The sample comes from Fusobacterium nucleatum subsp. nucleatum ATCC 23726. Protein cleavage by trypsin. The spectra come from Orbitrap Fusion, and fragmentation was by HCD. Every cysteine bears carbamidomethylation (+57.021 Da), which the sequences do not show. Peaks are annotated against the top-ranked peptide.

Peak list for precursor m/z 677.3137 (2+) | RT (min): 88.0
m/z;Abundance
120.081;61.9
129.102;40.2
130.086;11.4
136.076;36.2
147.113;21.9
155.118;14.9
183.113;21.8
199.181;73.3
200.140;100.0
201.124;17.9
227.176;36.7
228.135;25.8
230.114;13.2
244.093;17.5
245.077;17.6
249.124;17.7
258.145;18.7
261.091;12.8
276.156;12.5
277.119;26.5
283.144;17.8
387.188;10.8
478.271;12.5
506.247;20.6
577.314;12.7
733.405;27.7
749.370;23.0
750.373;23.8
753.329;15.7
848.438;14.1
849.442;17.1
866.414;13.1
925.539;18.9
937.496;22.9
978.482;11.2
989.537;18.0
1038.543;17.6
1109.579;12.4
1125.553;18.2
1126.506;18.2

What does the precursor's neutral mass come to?
1352.613 Da; that is (m/z − 1.00728) times 2.

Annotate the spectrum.
147.113 (y(1)) | 478.271 (y(4)) | 753.329 (y(6)) | 866.414 (y(7)) | 1126.506 (y(9)) | 228.135 (b(2)) | 129.102 (y(1)-H2O) | 130.086 (y(1)-NH3) | 200.140 (a(2))

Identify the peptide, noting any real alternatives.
{"NIMEICDMSIK": "99%"}

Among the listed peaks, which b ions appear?
b2.

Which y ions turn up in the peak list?
y1, y4, y6, y7 and y9.

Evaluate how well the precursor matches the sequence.
The deviation from the calculated m/z of 677.3142 is -0.7 ppm.

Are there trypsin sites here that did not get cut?
No site was missed.